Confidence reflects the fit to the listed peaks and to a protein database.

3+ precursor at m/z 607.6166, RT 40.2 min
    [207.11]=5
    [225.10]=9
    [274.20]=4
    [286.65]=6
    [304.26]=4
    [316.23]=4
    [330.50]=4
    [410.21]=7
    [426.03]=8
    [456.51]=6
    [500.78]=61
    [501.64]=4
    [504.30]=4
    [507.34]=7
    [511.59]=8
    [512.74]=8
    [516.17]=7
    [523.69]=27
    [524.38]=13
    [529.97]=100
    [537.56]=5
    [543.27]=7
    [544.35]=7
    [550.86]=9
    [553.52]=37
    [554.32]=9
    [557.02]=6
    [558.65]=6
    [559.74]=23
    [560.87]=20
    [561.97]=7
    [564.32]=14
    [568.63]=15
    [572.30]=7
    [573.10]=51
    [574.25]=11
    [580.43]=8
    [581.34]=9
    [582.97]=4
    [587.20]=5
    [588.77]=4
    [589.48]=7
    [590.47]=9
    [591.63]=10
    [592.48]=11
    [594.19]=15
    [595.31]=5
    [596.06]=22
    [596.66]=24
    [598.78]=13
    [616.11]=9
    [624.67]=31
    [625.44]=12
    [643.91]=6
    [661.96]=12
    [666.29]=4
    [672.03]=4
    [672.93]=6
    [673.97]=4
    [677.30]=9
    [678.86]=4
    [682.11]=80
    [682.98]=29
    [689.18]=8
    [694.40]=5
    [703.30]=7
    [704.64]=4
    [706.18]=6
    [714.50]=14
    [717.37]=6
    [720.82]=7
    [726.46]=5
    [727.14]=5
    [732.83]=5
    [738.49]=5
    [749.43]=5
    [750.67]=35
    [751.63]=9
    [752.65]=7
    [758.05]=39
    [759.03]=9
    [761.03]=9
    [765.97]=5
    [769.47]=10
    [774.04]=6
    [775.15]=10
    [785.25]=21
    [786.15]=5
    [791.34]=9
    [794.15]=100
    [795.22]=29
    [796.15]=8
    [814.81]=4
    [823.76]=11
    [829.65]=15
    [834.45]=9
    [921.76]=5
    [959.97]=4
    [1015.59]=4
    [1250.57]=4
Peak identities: 572.30 is y_5, 524.38 is y_9^2+, 559.74 is y_10^2+, 624.67 is y_11^2+, 682.11 is y_12^2+, 750.67 is y_13^2+, 500.78 is y_13^3+, 794.15 is y_14^2+, 529.97 is y_14^3+, 829.65 is y_15^2+, 553.52 is y_15^3+, 703.30 is b_6, 775.15 is b_14^2+, 823.76 is b_15^2+, 550.86 is y_10-18^2+, 207.11 is a_2
Call: YASHDEAFQAEGSRPR
Certainty: confident, 99%
Mass error: +2.3 ppm | Cleavages seen: 10 of 15 | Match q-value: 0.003 | Protein's organism: Canis lupus | Order not fixed by the main ion series: F8-E11, G12-R14

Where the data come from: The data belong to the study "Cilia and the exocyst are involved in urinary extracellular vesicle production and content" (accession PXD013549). Source organism: Canis lupus familiaris. Recorded for this sample: strain: MDCK; material: extracellular vesicles from conditioned medium; medium: MEM with 5% exosome-depleted FBS; extract: ultracentrifugation pellet, tryptic digest. Protease for the digest: trypsin. Spectra from LTQ Orbitrap Elite. Low-resolution MS/MS; allow 0.5 m/z on fragment masses.